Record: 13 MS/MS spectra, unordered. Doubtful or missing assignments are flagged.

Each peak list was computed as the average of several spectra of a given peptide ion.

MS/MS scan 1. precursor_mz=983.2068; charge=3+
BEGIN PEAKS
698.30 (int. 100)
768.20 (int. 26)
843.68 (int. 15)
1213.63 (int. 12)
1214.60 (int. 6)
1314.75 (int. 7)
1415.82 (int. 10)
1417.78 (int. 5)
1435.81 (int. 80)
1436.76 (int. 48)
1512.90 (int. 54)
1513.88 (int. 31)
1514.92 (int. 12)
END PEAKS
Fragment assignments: y11 1435.81; y12^2 768.20; b8 1213.63; b9 1314.75; b11 1512.90; y11-H2O 1417.78; b8+i 1214.60; y11+i 1436.76; b11+i 1513.88
Shortlist:
  [iTRAQ8plex]-LSSYGC[Carbamidomethyl]QITVVPSTFPAAEALK[iTRAQ8plex]	60%

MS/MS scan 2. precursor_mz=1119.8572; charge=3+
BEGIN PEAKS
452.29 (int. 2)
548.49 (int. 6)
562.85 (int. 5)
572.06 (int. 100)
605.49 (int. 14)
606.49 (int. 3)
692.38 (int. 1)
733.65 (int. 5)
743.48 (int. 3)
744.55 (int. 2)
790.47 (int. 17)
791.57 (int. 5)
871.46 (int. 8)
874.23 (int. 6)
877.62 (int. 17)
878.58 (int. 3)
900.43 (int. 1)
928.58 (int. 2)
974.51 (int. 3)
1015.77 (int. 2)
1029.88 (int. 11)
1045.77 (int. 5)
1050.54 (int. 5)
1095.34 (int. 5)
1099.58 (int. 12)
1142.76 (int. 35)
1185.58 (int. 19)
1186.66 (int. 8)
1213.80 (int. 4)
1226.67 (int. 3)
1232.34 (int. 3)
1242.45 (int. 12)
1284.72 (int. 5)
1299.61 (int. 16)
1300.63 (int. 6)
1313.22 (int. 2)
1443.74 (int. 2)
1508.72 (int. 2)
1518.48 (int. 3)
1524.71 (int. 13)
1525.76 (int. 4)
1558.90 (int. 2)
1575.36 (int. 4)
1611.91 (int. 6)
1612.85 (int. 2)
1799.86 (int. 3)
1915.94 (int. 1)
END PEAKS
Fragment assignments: y2 548.49; y3 605.49; y5 733.65; y6 790.47; y7 877.62; y9 1045.77; y10 1142.76; y10^2 572.06; y11 1213.80; y13 1443.74; y14 1558.90; y16^2 874.23; y20^2 1029.88; b1 452.29; b3 743.48; b5 871.46; b6 928.58; b9 1185.58; b10 1242.45; b11 1299.61; b14 1524.71; b15 1611.91; b17 1799.86; b25^2 1284.72; b21-H2O^2 1099.58; b24-H2O^2 1232.34; y3+i 606.49; b3+i 744.55; y6+i 791.57; y7+i 878.58; b9+i 1186.66; b11+i 1300.63; b14+i 1525.76; b15+i 1612.85
Shortlist:
  [iTRAQ8plex]-M[Oxidation]YQGAGGEAGGPGASGMDDDAPPASGGAGPK[iTRAQ8plex]	99%
Matched intensity: 91%
Backbone bonds with an ion: 19 of 30

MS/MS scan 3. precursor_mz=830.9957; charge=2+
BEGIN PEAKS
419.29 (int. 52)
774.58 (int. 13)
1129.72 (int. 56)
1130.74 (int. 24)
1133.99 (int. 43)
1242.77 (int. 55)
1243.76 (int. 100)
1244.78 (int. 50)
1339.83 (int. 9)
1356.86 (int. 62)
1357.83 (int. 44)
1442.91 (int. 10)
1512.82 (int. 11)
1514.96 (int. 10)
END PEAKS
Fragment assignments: y3 419.29; y9 1129.72; y10 1243.76; b8 1242.77; b9 1339.83; y9+i 1130.74; y10+i 1244.78
Shortlist:
  [iTRAQ8plex]-LNLQWGLIPFR	90%
Matched intensity: 64%
Backbone bonds with an ion: 4 of 10

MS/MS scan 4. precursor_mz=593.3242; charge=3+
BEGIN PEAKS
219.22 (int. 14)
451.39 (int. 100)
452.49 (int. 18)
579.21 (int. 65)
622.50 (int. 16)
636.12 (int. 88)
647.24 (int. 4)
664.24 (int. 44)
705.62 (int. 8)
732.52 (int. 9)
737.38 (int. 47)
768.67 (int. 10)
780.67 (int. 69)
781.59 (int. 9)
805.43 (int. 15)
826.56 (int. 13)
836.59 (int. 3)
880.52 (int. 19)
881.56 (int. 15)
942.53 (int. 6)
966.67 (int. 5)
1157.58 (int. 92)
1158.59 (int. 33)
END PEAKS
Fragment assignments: y1 451.39; b4 826.56; b7 1157.58; b7^2 579.21; b8^2 636.12; b9^2 664.24; y4-H2O 732.52; b3-H2O 622.50; y1+i 452.49; b7+i 1158.59
Shortlist:
  [iTRAQ8plex]-YATWDSELGK[iTRAQ8plex]	90%
Matched intensity: 68%
Backbone bonds with an ion: 4 of 9

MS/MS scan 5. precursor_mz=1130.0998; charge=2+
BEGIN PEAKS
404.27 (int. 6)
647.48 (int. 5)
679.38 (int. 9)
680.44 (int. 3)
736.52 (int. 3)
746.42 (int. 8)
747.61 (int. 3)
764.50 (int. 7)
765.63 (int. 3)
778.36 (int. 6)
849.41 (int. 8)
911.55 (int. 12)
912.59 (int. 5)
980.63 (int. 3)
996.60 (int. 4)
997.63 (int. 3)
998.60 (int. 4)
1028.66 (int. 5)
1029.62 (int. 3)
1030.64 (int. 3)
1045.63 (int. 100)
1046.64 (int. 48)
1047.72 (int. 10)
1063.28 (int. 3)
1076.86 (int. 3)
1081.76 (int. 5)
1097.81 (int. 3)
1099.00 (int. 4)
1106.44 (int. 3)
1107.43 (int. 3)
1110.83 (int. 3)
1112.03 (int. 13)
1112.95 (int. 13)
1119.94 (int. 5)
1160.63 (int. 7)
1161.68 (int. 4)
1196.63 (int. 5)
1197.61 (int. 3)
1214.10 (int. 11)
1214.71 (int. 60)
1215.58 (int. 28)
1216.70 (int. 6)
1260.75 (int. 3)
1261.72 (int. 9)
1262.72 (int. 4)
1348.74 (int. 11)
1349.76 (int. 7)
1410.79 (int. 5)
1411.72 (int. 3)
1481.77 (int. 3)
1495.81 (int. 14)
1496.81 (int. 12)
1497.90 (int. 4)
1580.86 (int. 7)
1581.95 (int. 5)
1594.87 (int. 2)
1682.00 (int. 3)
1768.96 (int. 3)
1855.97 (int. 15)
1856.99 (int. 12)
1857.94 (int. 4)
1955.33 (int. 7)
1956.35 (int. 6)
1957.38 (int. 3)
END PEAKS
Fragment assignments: y5 679.38; y6 778.36; y7 849.41; y9 1045.63; y10 1160.63; y11 1261.72; y12 1348.74; y13 1495.81; y14 1594.87; y15 1682.00; y16 1768.96; y17 1855.97; b1 404.27; b5 764.50; b6 911.55; b7 998.60; b9 1214.71; b11 1410.79; b12 1481.77; b13 1580.86; y9-NH3 1028.66; b4-H2O 647.48; b5-H2O 746.42; b7-H2O 980.63; b8-H2O 1081.76; b9-H2O 1196.63; a5 736.52; y5+i 680.44; b5-H2O+i 747.61; b5+i 765.63; b6+i 912.59; y9-NH3+i 1029.62; y9+i 1046.64; y10+i 1161.68; b9-H2O+i 1197.61; b9+i 1215.58; y11+i 1262.72; y12+i 1349.76; b11+i 1411.72; y13+i 1496.81; b13+i 1581.95; y17+i 1856.99
Shortlist:
  [iTRAQ8plex]-VSSSVFSTDPVAVYQVNR	99%
Matched intensity: 80%
Backbone bonds with an ion: 12 of 17

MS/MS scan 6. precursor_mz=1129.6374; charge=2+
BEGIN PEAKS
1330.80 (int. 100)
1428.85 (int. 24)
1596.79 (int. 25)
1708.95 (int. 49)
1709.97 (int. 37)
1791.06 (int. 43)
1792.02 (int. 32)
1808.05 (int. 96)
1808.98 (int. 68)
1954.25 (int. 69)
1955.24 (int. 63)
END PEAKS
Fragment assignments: y10 1428.85; y14 1791.06; b13 1708.95; b14 1808.05; b13+i 1709.97; y14+i 1792.02; b14+i 1808.98
Shortlist:
  [iTRAQ8plex]-YTGGM[Oxidation]VPDVNQIIVK[iTRAQ8plex]	90%
Matched intensity: 58%
Backbone bonds with an ion: 4 of 14

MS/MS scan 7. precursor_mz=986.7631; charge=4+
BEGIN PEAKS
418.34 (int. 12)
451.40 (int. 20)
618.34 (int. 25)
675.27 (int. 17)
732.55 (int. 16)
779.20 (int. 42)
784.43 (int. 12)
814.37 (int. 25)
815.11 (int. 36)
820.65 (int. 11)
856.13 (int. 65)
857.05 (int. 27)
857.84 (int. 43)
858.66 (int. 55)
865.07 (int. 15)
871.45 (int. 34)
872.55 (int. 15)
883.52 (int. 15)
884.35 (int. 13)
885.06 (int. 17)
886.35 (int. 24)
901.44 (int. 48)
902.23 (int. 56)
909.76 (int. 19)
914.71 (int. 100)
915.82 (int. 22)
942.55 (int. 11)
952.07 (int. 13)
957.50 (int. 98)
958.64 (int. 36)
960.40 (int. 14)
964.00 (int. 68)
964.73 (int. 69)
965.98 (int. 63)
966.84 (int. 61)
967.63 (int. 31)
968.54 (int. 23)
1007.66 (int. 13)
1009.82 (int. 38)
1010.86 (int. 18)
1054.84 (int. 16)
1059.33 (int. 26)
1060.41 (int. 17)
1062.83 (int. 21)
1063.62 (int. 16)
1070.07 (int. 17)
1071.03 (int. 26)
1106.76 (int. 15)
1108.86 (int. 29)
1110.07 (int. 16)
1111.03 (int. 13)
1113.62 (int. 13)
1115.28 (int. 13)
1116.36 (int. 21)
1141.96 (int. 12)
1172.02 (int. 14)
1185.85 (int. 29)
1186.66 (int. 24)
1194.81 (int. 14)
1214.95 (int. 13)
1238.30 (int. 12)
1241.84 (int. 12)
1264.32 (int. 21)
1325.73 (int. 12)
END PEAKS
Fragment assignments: y1 451.40; y4 784.43; y5 883.52; y14^2 901.44; y16^2 1009.82; y17^2 1059.33; y18^2 1108.86; b1 418.34; b3 618.34; b4 675.27; b9 1241.84; b16^2 964.00; b17^2 1007.66; b19-H2O^2 1106.76; y11^2 or b12^2 779.20; b21-H2O^2 or y20-H2O^2 1185.85; y20^2 or b21^2 1194.81
Shortlist:
  [iTRAQ8plex]-LTVGPPEENSDITAVVSESSANFIEGLVM[Oxidation]DAK[iTRAQ8plex]	99%
Matched intensity: 25%
Backbone bonds with an ion: 12 of 31

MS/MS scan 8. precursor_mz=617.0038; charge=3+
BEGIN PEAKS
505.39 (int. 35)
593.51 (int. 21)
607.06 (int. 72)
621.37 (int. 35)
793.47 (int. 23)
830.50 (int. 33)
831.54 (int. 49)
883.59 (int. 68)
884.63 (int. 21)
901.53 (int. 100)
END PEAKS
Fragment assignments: y8 901.53; b2 505.39; b9-H2O^2 621.37; b12-H2O^2 793.47
Shortlist:
  [iTRAQ8plex]-SLLDTNPTIESQAR	60%

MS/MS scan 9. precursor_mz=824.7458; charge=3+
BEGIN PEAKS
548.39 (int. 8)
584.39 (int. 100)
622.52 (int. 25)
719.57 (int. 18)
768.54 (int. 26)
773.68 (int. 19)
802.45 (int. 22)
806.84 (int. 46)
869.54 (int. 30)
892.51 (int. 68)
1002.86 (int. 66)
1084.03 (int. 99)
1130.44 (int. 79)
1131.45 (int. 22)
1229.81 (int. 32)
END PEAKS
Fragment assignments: y4 584.39; y10 1130.44; y11^2 622.52; b9 1229.81; b17^2 1002.86; b18^2 1084.03; b15-H2O^2 or a6 892.51; y10+i 1131.45
Shortlist:
  [iTRAQ8plex]-TLQSEGLPVLGDASESDYMR	60%

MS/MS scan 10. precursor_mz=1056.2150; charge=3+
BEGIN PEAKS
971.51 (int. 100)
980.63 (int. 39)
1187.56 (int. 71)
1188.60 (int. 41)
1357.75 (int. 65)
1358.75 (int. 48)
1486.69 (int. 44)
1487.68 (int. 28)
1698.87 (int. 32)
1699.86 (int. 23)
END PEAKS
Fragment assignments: y8 971.51; y10 1187.56; y12 1357.75; y13 1486.69; y15 1698.87; b3 980.63; y10+i 1188.60; y12+i 1358.75; y13+i 1487.68; y15+i 1699.86
Shortlist:
  [iTRAQ8plex]-GWK[iTRAQ8plex]PEFDLVEGLTDSYNLDFGR	90%
Matched intensity: 100%
Backbone bonds with an ion: 6 of 21

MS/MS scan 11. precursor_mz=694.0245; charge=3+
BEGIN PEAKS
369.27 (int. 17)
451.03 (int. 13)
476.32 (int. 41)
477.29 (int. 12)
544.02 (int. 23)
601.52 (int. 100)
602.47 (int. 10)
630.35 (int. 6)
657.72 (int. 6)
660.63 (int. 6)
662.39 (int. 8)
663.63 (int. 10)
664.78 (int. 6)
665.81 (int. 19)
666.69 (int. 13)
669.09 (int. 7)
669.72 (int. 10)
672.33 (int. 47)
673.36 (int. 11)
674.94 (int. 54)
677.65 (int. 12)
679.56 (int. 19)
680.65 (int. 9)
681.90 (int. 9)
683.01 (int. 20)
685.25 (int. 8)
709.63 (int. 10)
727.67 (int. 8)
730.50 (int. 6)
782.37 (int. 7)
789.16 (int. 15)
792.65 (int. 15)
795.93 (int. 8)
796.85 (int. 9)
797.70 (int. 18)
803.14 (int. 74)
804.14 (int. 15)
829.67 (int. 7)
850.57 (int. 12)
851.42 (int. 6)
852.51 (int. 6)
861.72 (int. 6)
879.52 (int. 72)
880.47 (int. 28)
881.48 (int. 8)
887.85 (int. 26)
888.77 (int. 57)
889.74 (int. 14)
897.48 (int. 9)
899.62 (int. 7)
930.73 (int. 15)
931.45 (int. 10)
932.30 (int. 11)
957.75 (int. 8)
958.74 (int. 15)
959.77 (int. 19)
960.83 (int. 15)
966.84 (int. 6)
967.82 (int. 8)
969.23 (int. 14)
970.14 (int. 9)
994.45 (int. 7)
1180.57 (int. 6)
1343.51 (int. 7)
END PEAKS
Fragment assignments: y4 476.32; y6 662.39; y8 879.52; y9 994.45; y11 1180.57; y12 1343.51; y12^2 672.33; b1^2 369.27; b2^2 451.03; b3 957.75; b4^2 544.02; b5^2 601.52; b9^2 803.14; a1 or b7^2 709.63; y4+i 477.29; y8+i 880.47
Shortlist:
  [iTRAQ8plex]-K[iTRAQ8plex]YGEDGC[Carbamidomethyl]ADVTTR	99%
Matched intensity: 44%
Backbone bonds with an ion: 7 of 12

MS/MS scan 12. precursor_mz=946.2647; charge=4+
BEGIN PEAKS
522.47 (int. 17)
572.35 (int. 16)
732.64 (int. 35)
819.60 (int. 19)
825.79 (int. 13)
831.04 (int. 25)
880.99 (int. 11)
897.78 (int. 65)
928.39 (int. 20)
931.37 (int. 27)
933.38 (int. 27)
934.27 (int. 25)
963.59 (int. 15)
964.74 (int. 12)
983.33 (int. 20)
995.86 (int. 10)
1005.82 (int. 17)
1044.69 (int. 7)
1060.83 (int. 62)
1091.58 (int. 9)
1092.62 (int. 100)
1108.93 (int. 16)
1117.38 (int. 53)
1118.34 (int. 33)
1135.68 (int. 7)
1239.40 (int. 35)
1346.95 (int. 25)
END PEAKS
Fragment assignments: y2 522.47; y4 732.64; y5 819.60; y12^2 831.04; y17^2 1117.38; b6 963.59; b7 1092.62; b13^2 880.99; b14^2 931.37; b19^2 1239.40
Shortlist:
  [iTRAQ8plex]-LVGEFLEPTC[Carbamidomethyl]VNPTFIINQPEIM[Oxidation]SPLAK[iTRAQ8plex]	90%
Matched intensity: 47%
Backbone bonds with an ion: 10 of 27

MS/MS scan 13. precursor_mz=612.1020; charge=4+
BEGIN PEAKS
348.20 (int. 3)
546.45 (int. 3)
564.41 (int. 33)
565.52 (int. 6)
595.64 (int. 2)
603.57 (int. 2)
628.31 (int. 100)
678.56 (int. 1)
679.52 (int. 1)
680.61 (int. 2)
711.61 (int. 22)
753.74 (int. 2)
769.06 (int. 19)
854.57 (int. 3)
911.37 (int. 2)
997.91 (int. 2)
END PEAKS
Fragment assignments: y2 564.41; y5 911.37; b11^2 711.61; y2-H2O 546.45; y2+i 565.52
Shortlist:
  [iTRAQ8plex]-QAPGGHNVIWGLFEALK[iTRAQ8plex]	90%
Matched intensity: 32%
Backbone bonds with an ion: 3 of 16

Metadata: The sample comes from Arabidopsis thaliana. Note that fragmentation was by CID. Expect fragment mass errors of up to 0.5 m/z.